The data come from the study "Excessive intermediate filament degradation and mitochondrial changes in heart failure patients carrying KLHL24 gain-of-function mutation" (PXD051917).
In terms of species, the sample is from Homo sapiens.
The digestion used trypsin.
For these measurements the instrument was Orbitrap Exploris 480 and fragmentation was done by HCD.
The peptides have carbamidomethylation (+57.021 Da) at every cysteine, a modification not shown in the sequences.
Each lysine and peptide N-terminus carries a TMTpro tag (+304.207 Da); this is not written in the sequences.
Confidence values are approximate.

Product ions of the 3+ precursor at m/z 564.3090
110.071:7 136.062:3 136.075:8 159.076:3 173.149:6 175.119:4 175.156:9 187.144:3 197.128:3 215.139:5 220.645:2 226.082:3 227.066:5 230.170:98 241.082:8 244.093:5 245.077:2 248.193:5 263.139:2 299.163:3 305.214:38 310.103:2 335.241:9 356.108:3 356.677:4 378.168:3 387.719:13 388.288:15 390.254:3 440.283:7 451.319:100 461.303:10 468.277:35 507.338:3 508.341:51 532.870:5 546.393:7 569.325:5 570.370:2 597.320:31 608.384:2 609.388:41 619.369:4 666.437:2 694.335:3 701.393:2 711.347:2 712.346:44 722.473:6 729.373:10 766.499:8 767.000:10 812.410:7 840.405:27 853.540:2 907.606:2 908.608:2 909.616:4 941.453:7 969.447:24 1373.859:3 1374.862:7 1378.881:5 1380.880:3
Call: YEDQELTGK [99%]
Modified residues: only the fixed ones | Monoisotopic mass: 1689.9071 Da | Error: -1.1 ppm | Source protein: Tyrosine-protein kinase BAZ1B (BAZ1B, Q9UIG0) | Protein positions: 580-588 | Taxon: Homo sapiens
Fragment matches:
110.071 7 unassigned
136.062 3 unassigned
136.075 8 immonium Y
159.076 3 internal TG
173.149 6 unassigned
175.119 4 unassigned
175.156 9 unassigned
187.144 3 internal LT-CO
197.128 3 internal LT-H2O
215.139 5 internal LT
220.645 2 unassigned
226.082 3 unassigned
227.066 5 internal ED-H2O
230.170 98 unassigned
241.082 8 unassigned
244.093 5 internal DQ
245.077 2 internal ED
248.193 5 unassigned
263.139 2 unassigned
299.163 3 unassigned
305.214 38 cleaved tag
310.103 2 unassigned
335.241 9 unassigned
356.108 3 unassigned
356.677 4 unassigned
378.168 3 unassigned
387.719 13 unassigned
388.288 15 unassigned
390.254 3 unassigned
440.283 7 a1
451.319 100 y1
461.303 10 unassigned
468.277 35 b1
507.338 3 unassigned
508.341 51 y2
532.870 5 unassigned
546.393 7 unassigned
569.325 5 a2
570.370 2 unassigned
597.320 31 b2
608.384 2 unassigned
609.388 41 y3
619.369 4 unassigned
666.437 2 unassigned
694.335 3 b3-H2O
701.393 2 unassigned
711.347 2 unassigned
712.346 44 b3
722.473 6 y4
729.373 10 unassigned
766.499 8 unassigned
767.000 10 unassigned
812.410 7 a4
840.405 27 b4
853.540 2 unassigned
907.606 2 unassigned
908.608 2 unassigned
909.616 4 unassigned
941.453 7 a5
969.447 24 b5
1373.859 3 unassigned
1374.862 7 unassigned
1378.881 5 unassigned
1380.880 3 unassigned